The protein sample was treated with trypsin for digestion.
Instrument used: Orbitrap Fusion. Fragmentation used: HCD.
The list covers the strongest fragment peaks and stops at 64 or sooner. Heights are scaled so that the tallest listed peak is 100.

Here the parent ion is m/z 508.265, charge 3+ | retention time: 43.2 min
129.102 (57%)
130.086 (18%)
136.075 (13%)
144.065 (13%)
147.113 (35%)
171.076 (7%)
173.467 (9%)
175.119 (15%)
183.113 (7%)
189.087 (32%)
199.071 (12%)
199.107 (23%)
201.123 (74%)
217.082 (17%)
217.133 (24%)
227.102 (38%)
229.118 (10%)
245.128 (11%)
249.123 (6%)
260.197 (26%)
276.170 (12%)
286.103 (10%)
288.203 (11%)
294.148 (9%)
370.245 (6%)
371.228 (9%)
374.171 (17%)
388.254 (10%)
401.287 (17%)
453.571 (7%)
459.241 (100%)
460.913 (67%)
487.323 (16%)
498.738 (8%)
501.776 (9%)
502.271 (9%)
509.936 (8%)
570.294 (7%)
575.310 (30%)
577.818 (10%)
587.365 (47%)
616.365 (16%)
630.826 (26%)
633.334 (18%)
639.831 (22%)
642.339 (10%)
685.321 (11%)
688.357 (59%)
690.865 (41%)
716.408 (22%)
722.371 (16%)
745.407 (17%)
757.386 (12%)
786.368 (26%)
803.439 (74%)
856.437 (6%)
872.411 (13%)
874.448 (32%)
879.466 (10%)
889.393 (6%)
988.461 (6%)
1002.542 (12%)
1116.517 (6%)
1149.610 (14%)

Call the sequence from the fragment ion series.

The uncharged mass of the precursor at m/z 508.265 (3+) is 1521.773 Da.

y ions, from the C-terminus, starting at water plus a proton (19.018):
y1 147.113: +128.095 = K
y2 260.197: +113.084 = L/I
y3 388.254: +128.057 = Q
y4 487.323: +99.069 = V
y5 616.365: +129.042 = E
y6 745.407: +129.042 = E
y7 874.448: +129.041 = E
y8 1002.542: +128.094 = K
y9 1149.610: +147.068 = F
Subtracting the last y ion from MH+: 373.17 = a gap that this step does not resolve

With a proton (1.007) as the starting point, the b ladder from the N-terminus reads:
b2 245.128: +244.121 = a gap that could be F + P, or L/I + M
b3 374.171: +129.043 = E

These singly charged ions give only part of the sequence: {244.121}EFKEEEVQLK. L is written for L/I.

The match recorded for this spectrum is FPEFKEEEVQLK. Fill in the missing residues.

Gap 244.121 -> FP (244.121)
Total: 1521.772 Da calculated, 1521.773 Da from the precursor.

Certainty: secure, 99%
Labelled peaks:
147.113: y1
260.197: y2
388.254: y3
487.323: y4
616.365: y5
745.407: y6
874.448: y7
1002.542: y8
501.776: y8(2+)
1149.610: y9
575.310: y9(2+)
639.831: y10(2+)
688.357: y11(2+)
459.241: y11(3+)
245.128: b2
374.171: b3
129.102: y1-H2O
130.086: y1-NH3
370.245: y3-H2O
371.228: y3-NH3
856.437: y7-H2O
630.826: y10-H2O(2+)
217.133: a2